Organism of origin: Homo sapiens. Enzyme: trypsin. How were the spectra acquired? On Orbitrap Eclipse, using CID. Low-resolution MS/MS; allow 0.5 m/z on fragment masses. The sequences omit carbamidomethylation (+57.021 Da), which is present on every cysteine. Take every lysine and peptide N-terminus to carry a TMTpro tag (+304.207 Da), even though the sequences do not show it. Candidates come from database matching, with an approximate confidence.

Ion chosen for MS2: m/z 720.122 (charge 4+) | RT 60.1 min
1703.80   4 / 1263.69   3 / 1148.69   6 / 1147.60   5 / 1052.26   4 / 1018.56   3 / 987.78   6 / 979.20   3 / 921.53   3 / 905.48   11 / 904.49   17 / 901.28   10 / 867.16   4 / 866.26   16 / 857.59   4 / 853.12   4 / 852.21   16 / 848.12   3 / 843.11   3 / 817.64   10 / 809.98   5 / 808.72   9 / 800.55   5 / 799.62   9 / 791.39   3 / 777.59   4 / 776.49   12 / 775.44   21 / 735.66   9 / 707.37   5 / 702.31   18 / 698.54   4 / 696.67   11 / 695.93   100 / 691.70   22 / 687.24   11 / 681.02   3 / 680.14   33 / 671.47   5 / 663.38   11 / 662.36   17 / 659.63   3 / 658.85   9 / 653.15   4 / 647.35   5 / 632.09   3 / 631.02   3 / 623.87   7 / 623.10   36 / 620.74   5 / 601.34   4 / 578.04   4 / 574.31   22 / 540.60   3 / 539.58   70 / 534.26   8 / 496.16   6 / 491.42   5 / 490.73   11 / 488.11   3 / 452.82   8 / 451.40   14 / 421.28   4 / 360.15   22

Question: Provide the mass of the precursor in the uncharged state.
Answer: 2876.459 Da, calculated as (m/z − 1.00728) × 4.

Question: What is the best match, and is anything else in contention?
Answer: EDILENEDEQNS(ph)PPKK, 95%

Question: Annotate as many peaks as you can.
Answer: 695.93 precursor-H3PO4⁴⁺; 539.58 y8³⁺ or y4²⁺; 623.10 y5²⁺ or b8-H2O²⁺; 680.14 y6²⁺; 574.31 b7²⁺ or y5-H3PO4²⁺; 775.44 b4; 662.36 b3; 904.49 b5; 866.26 y9²⁺; 852.21 b12-H3PO4²⁺; 451.40 y1; 776.49 b4 M+1; 905.48 b5 M+1; 687.24 b9-H2O²⁺; 490.73 y3²⁺; 696.67 b9²⁺; 901.28 b12²⁺; 817.64 b11²⁺; 808.72 y8²⁺; 658.85 y11³⁺; 799.62 y8-H2O²⁺; 987.78 y11²⁺; 1147.60 b7; 1052.26 y12²⁺; 1018.56 b6; 921.53 y10-H2O²⁺; 632.09 b8²⁺; 631.02 y6-H3PO4²⁺

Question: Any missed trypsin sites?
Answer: 1 missed: after K15.